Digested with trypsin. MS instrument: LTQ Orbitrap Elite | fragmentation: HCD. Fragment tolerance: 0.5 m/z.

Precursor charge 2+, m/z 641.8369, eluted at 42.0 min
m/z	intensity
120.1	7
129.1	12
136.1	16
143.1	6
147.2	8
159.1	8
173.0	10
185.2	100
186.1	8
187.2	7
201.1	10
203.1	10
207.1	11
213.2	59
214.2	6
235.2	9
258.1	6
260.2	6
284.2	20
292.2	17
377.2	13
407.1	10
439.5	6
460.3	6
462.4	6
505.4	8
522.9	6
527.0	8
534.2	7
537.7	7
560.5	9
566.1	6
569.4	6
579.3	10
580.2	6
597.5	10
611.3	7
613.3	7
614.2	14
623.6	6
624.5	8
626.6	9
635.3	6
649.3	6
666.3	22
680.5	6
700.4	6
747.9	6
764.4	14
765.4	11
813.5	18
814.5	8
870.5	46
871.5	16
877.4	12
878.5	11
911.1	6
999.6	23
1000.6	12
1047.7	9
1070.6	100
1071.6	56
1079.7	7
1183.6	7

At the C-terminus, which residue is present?
Lysine, symbol K.

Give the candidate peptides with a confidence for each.
VIAEGFSGDFLK (confident)

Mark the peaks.
120.1 (F immonium), 129.1 (y1-H2O+), 147.2 (y1+), 185.2 (a2+), 213.2 (b2+), 260.2 (y2+), 284.2 (b3+), 407.1 (y7++ or y3+), 527.0 (y10-H2O++), 579.3 (y5+), 649.3 (y6-NH3+), 666.3 (y6+), 813.5 (y7+), 814.5 (y7+ iso1), 870.5 (y8+), 871.5 (y8+ iso1), 999.6 (y9+), 1000.6 (y9+ iso1), 1070.6 (y10+), 1071.6 (y10+ iso1), 1183.6 (y11+)

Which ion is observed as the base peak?
That peak, m/z 1070.6, is y10+: the last 10 residues (AEGFSGDFLK), charge 1+.

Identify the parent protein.
Transcriptional regulator, XRE family (Ccel_1871, B8I376, Ruminiclostridium cellulolyticum), residues 78 to 89.